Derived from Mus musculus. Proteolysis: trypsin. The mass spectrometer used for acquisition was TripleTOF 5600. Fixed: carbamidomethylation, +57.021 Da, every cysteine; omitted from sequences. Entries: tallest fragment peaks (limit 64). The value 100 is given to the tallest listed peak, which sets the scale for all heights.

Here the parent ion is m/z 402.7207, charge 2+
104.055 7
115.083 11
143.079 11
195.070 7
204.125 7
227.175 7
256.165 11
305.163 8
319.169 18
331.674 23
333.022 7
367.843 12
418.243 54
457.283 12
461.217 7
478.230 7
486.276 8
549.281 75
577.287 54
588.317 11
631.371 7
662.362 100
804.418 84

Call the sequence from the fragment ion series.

In neutral form, the 2+ precursor at m/z 402.7207 has a mass of 803.427 Da.

In the y series, reading runs from the C-terminus and begins at water plus a proton (19.018):
y 319.169: +300.151 = residues not identified by this step
y 418.243: +99.074 = V
y 549.281: +131.038 = M
y 662.362: +113.081 = L/I
From the last y ion to the whole peptide (MH+): 142.07 = maybe A + A

b-ion series, N-terminus onward, starting at 1.007 (a proton):
b 256.165: +255.158 = possibly R + V (order not shown)
b 486.276: +230.111 = possibly M + V (order not shown)
Remaining mass between the last b ion and MH+ - H2O: 300.15 = residues not identified by this step

So far the sequence reads <142.07>LMV<300.151>, with masses in place of the unread parts. Read L as L or I.

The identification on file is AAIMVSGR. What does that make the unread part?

142.07 = AA (calculated 142.074)
300.151 = SGR (calculated 300.155)
Peptide mass: 803.432 Da (calculated).

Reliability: highly likely
Ions assigned:
mz,ion
104.06,immonium M
256.17,b3
319.17,y3
418.24,y4
486.28,b5
549.28,y5
662.36,y6